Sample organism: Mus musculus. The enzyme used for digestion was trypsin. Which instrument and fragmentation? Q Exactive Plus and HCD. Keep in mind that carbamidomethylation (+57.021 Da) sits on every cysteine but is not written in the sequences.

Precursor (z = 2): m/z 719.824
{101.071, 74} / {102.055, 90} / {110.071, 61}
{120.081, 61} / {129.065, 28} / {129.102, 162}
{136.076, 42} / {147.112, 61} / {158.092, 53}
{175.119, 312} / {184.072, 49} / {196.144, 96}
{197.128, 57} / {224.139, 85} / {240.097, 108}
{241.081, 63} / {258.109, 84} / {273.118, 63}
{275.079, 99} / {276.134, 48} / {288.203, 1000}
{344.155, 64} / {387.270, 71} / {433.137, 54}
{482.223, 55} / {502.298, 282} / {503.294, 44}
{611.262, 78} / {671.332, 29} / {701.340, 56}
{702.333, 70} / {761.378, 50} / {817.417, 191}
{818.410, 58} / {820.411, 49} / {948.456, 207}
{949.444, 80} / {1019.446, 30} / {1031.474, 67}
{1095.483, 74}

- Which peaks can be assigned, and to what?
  [(175.12, "y(1)"), (387.27, "y(3)"), (502.30, "y(4)"), (817.42, "y(7)"), (948.46, "y(8)"), (1095.48, "y(9)"), (273.12, "b(3)"), (344.16, "b(4)"), (158.09, "y(1)-NH3")]

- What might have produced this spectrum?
  ASNAM(+15.99)MSNNDLVR (0.98)

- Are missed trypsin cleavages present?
  Missed cleavages: none.

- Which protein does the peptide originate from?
  Tropomodulin-1 (Tmod1, P49813), residues 328 to 340.

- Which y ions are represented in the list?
  y1, y3, y4, y7, y8 and y9.

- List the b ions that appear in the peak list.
  b3 and b4.